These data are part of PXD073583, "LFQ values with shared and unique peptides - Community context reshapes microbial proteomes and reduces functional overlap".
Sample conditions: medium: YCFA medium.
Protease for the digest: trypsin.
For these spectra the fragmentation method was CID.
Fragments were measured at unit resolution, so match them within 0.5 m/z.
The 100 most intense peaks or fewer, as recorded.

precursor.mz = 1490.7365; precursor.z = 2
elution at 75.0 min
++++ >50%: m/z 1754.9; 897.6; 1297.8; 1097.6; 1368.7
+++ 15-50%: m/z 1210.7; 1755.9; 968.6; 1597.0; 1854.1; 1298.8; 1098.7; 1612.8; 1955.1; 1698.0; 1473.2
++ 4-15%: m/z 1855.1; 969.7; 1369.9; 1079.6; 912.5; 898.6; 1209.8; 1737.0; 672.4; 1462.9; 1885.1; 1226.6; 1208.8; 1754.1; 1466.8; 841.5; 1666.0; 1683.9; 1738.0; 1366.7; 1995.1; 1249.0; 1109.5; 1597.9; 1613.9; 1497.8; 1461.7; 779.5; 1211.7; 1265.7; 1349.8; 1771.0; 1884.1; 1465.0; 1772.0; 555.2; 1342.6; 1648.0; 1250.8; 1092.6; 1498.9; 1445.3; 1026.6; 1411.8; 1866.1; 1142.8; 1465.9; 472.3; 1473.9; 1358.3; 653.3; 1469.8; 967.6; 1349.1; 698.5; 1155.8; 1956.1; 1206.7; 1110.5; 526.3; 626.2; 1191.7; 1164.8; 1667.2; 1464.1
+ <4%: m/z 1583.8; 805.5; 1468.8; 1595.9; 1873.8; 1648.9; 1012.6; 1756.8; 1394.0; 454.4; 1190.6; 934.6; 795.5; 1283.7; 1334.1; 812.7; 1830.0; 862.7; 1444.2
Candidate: APEVAETVDNTVGTIDASIEAPQAEEPVK (99%)
Molecular formula: C127H206N32O50
Bonds covered: 17 of 28
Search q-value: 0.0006
Protein: Zinc-ribbon domain-containing protein (SAMN02745229_02999, A0A1M6AQR2)
Protein's organism: Butyrivibrio fibrisolvens
Neutral mass: 2979.458 Da
Residues whose order the peaks leave open: A1-T7, P22-Q23, A24-E25, E26-K29
Peak identities: y4 at 472.3; y6 at 672.4; y8 at 897.6; y9 at 968.6; y10 at 1097.6; y11 at 1210.7; y12 at 1297.8; y13 at 1368.7; y15 at 1597.0; y16 at 1698.0; y17 at 1754.9; y18 at 1854.1; y19 at 1955.1; y21++ at 1092.6; b7 at 698.5; b9 at 912.5; b10 at 1026.6; b12 at 1226.6; b13 at 1283.7; b15 at 1497.8; b16 at 1612.8; b17 at 1683.9; b18 at 1771.0; b19 at 1884.1; y4-H2O at 454.4; y10-H2O at 1079.6; y14-NH3 at 1466.8; y17-H2O at 1737.0; b8-H2O at 779.5; b11-H2O at 1109.5; b12-H2O at 1208.8; b13-H2O at 1265.7; b14-H2O at 1366.7; b16-NH3 at 1595.9; b17-H2O at 1666.0; b19-H2O at 1866.1; b20-H2O at 1995.1; a15 at 1469.8; y8 M+1 at 898.6; y9 M+1 at 969.7; y10 M+1 at 1098.7; y11 M+1 at 1211.7; y12 M+1 at 1298.8; y13 M+1 at 1369.9; b15 M+1 at 1498.9; y15 M+1 at 1597.9; b16 M+1 at 1613.9; b17-H2O M+1 at 1667.2; y17 M+1 at 1755.9; b18 M+1 at 1772.0; y18 M+1 at 1855.1; y19 M+1 at 1956.1